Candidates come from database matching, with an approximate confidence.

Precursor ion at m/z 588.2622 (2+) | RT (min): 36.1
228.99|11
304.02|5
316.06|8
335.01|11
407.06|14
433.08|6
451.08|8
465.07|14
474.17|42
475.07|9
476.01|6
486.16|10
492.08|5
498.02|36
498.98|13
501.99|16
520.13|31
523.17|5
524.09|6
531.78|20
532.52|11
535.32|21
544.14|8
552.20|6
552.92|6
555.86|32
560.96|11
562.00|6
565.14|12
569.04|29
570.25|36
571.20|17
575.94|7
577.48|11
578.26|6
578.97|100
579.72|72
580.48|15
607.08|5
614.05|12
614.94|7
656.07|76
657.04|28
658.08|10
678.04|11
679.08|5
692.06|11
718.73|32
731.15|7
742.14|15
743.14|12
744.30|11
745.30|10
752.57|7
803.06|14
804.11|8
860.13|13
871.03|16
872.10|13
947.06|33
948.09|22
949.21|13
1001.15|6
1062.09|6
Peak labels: 335.01: y2+ +C(+57.02)R, 498.02: y3+ +Y, 569.04: y4+ +A, 656.07: y5+ +S, 803.06: y6+ +F, 860.13: y7+ +G, 947.06: y8+ +S, 474.17: y8++, 1062.09: y9+ +D, 531.78: y9++, 228.99: b2+ +ID, 316.06: b3+ +S, 520.13: b5+ +GF, 607.08: b6+ +S, 678.04: b7+ +A, 1001.15: b9+ +YC(+57.02), 501.99: b5-H2O+, 492.08: a5+, 578.97: precursor-H2O++, 498.98: y3+ isotope, 657.04: y5+ isotope, 679.08: b7+ isotope, 804.11: y6+ isotope, 948.09: y8+ isotope
Plausible peptides: {"IDSGFSAYC(+57.02)R": "near certain"}
Modifications: carbamidomethylation on C9
Theoretical neutral mass: 1174.5077 Da
Mass error: +1.8 ppm
Matched intensity: 51%

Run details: The peptides result from digestion with trypsin. These are CID spectra. Fragment masses are of low resolution, good to about 0.5 m/z.